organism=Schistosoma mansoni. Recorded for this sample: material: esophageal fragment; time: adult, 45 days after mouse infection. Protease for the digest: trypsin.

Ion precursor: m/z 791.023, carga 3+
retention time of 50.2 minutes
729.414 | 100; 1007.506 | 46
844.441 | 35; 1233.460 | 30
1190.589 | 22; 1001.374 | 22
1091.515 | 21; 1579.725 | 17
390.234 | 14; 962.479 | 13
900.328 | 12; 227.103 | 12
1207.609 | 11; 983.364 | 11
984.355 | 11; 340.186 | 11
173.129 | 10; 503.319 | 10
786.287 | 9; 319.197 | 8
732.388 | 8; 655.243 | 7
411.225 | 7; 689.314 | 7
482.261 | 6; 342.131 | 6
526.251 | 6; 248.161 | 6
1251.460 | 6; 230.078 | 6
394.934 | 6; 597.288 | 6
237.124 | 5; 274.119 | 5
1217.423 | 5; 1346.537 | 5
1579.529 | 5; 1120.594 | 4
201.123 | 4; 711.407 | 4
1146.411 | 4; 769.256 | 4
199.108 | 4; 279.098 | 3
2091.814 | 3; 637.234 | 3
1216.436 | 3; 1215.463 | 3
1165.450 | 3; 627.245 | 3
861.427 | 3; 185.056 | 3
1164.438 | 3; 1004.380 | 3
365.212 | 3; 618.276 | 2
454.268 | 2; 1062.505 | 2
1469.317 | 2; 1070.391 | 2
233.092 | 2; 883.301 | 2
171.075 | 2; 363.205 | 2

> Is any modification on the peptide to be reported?
No, nothing to report.

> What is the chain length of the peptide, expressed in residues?
It contains 21 residues.

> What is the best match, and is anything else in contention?
1) DNSNSHMNTYSLYDPELAATK (confidence 0.99)

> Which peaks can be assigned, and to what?
mz,ion
248.161,y2
319.197,y3
390.234,y4
503.319,y5
729.414,y7
365.212,y7^2+
844.441,y8
1007.506,y9
1120.594,y10
1207.609,y11
230.078,b2
655.243,b6
786.287,b7
900.328,b8
1001.374,b9
1164.438,b10
1251.460,b11
711.407,y7-H2O
1190.589,y11-NH3
637.234,b6-H2O
769.256,b7-NH3
883.301,b8-NH3
983.364,b9-H2O
984.355,b9-NH3
1233.460,b11-H2O
1346.537,b12-H2O
627.245,a6
173.129,internal SL-CO
199.108,internal PE-CO
201.123,internal SL
227.103,internal PE
279.098,internal YD
340.186,internal PEL
342.131,internal DPE
411.225,internal PELA
482.261,internal PELAA
1165.450,b10 isotope
Looks chimeric with: FGSVVETESEVELR [z=2] - y6 732.388, y7 861.427, y8 962.479, y9 1091.515